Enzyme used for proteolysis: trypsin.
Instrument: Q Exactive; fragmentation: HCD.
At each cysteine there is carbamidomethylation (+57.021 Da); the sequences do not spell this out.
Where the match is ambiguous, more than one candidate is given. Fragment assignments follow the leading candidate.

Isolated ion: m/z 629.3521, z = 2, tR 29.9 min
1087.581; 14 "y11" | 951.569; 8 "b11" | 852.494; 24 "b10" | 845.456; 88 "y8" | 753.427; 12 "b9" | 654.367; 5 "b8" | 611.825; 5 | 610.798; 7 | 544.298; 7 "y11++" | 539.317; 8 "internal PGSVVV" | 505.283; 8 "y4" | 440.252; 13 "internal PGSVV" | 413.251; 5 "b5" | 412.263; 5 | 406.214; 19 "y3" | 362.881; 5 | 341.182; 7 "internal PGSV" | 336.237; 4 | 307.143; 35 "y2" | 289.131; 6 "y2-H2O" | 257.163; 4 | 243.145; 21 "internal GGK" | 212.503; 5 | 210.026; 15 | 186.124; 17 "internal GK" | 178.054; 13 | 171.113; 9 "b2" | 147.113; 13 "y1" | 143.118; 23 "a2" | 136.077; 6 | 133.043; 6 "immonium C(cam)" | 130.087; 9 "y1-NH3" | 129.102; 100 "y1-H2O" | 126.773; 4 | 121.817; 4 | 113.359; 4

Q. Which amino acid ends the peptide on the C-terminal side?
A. Lysine, K.

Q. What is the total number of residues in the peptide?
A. Residues: 13.

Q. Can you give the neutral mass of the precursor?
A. Take the m/z, subtract 1.00728, multiply what remains by 2, and you get 1256.690 Da.

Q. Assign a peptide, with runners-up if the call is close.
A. GIGGKPGSVVVCK (99%)

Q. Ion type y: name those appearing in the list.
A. y1, y2, y3, y4, y8 and y11.

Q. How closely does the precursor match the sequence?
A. The theoretical m/z is 629.3528, which gives an error of -1.1 ppm.